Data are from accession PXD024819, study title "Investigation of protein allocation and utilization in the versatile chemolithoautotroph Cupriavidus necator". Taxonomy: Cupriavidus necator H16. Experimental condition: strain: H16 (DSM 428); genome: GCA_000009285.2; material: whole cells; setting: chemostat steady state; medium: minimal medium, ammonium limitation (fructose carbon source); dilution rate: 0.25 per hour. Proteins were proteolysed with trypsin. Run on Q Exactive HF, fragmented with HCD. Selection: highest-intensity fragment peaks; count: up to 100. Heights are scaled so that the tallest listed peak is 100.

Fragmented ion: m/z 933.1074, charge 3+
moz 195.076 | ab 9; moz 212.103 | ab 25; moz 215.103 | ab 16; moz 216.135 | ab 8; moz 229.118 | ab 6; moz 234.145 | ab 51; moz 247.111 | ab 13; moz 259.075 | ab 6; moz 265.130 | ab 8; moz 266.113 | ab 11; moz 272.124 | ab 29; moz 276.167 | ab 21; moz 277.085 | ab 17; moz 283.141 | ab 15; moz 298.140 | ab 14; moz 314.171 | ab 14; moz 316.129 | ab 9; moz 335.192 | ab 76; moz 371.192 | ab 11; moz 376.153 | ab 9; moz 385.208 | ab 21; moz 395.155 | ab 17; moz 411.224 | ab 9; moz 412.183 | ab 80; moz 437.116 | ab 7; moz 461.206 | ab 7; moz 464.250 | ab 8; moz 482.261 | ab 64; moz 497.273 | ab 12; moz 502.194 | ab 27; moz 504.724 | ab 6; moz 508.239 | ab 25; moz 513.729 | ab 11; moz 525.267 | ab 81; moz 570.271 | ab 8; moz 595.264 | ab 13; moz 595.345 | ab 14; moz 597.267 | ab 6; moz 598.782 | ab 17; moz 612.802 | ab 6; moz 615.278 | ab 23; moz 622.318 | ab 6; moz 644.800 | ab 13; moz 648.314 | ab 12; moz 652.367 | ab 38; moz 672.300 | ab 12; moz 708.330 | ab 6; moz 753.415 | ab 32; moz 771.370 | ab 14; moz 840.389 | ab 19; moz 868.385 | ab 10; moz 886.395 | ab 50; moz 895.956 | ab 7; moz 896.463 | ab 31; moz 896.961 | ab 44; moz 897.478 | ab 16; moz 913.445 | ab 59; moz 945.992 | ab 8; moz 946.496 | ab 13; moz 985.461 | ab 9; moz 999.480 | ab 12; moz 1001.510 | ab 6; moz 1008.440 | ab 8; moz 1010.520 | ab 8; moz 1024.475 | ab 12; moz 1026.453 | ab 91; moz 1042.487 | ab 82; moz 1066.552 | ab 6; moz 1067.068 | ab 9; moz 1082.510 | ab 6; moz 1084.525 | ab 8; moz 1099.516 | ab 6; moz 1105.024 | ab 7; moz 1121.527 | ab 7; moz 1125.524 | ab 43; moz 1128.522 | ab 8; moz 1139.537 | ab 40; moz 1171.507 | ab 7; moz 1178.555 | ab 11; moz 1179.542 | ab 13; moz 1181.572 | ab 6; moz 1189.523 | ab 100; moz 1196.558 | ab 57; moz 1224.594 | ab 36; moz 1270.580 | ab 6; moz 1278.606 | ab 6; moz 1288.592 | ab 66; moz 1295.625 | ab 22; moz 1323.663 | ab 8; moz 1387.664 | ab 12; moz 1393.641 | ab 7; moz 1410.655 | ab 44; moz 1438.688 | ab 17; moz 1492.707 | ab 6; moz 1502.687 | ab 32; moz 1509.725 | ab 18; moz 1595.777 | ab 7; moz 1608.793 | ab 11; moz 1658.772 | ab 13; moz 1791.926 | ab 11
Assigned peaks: y10 1189.52, b9 1026.45, y9 1042.49, b5 525.27, b4 412.18, y3 335.19, y11 1288.59, y4 482.26, y8 913.45, b11 1196.56, y2 234.15, b13 1410.66, y10-CH4SO 1125.52, b10 1139.54, y6 652.37, y11-CH4SO 1224.59, y7 753.42, y13 1502.69, int. GVD 272.12, int. PW(diox)GE 502.19, b5-NH3 508.24, b2 212.10, int. PW(diox)GEL 615.28, b12 1295.63, int. LGVD 385.21, b7 840.39, b14 1509.73, b4-NH3 395.16, int. M(ox)E 277.09, y13-CH4SO 1438.69, int. VD 215.10, b3 283.14, int. AEL 314.17, int. PAE 298.14, y5 595.35, b11-NH3 1179.54, y11++ 644.80, y10++ 595.26, y15 1658.77, int. VM(ox) 247.11, y9-H2O 1024.48, int. PW(diox)GELG 672.30, a5 497.27, y12 1387.66, b11-H2O 1178.56, int. GVDV 371.19, b15 1608.79, b3-NH3 266.11, int. PAEL 411.22, int. PW(diox) 316.13, int. VM(ox)E 376.15, b2-NH3 195.08, y20-NH3++ 1128.52, b9-H2O 1008.44, y4-H2O 464.25, y12-CH4SO 1323.66, y2-H2O 216.14, b3-H2O 265.13, b10-H2O 1121.53, y10-H2O 1171.51, int. M(ox)EC(cam) 437.12, int. DVVM(ox) 461.21, b12-NH3 1278.61, b14-NH3 1492.71, y11-CH4SO++ 612.80, int. M(ox)E-H2O 259.08, y11-H2O 1270.58, b6 622.32
Proposed sequence: NPAELPW(diox)GELGVDVVM(ox)EC(cam)TGLFTSK
Match confidence: 90%
Modified residues: dioxidation on W7, oxidation on M16 and carbamidomethylation on C18
Calculated monoisotopic mass: 2796.2986 Da
Error: +0.6 ppm
Share of listed intensity explained: 81%
Observed mass: 2796.300 Da